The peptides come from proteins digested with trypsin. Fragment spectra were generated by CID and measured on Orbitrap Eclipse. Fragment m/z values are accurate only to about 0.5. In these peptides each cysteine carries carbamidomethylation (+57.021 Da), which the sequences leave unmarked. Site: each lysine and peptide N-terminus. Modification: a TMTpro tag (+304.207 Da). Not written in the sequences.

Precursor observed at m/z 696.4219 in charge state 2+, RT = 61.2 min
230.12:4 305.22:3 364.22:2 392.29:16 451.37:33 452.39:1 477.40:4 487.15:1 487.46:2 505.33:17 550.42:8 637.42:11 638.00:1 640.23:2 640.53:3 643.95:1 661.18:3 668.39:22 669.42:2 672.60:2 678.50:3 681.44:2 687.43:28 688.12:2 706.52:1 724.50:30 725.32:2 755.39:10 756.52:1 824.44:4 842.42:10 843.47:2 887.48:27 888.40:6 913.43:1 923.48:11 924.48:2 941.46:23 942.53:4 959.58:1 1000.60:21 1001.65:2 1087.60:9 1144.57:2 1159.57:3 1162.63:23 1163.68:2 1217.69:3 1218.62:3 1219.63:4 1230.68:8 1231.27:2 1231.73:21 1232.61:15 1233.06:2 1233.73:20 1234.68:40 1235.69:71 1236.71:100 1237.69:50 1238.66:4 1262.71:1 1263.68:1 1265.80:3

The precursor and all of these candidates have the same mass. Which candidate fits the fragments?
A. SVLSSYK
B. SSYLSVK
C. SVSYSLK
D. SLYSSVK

D, i.e. SLYSSVK. Series b and y, matched ions: 4 for A, 9 for B, 4 for C and 12 for D.

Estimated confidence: 99%
Peak labels: 364.22 -> a1; 392.29 -> b1; 451.37 -> y1; 452.39 -> y1 iso1; 477.40 -> a2; 505.33 -> b2; 550.42 -> y2; 637.42 -> y3; 640.53 -> a3; 668.39 -> b3; 669.42 -> b3 iso1; 687.43 -> precursor-H2O++; 724.50 -> y4; 725.32 -> y4 iso1; 755.39 -> b4; 756.52 -> b4 iso1; 824.44 -> b5-H2O; 842.42 -> b5; 843.47 -> b5 iso1; 887.48 -> y5; 888.40 -> y5 iso1; 923.48 -> b6-H2O; 924.48 -> b6-H2O iso1; 941.46 -> b6; 942.53 -> b6 iso1; 1000.60 -> y6; 1001.65 -> y6 iso1